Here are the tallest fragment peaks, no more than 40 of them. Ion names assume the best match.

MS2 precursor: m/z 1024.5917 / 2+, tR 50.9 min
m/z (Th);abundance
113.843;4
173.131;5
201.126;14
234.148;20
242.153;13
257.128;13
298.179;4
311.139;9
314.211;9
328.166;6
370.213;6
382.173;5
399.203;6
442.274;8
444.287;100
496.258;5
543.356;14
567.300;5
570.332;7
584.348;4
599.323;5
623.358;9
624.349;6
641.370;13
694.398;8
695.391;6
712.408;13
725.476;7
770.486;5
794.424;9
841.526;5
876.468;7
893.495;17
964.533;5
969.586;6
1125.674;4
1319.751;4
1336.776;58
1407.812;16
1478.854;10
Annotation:
ion	m/z
y2	234.148
y4	444.287
y5	543.356
y7	770.486
y8	841.526
y9	969.586
y11	1125.674
y13	1336.776
y14	1407.812
y15	1478.854
b2	201.126
b3	314.211
b4	442.274
b5	570.332
b6	641.370
b7	712.408
y13-17	1319.751
b6-18	623.358
b6-17	624.349
b7-18	694.398
a2	173.131
internal IQ	242.153
internal QQ	257.128
internal PIS	298.179
internal QQA	328.166
internal IQQ	370.213
internal QQAA	399.203
internal PNGVQ	496.258
Sequence: SLIQQAAPNGVQANIVPISK
Match confidence: 0.99
Calculated monoisotopic mass: 2047.1426 Da; Mass error: +12.8 ppm; Neutral mass: 2047.169 Da; Order taken from the database: S1-L2, P8-N9, G10-V11, N14-I15, P17-I18, S19-K20

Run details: Recorded for this sample: material: bacterial cells; medium: meat simulation medium; time: exponential growth phase. Digestion protease: trypsin. Spectra were recorded on Q Exactive HF-X using HCD fragmentation.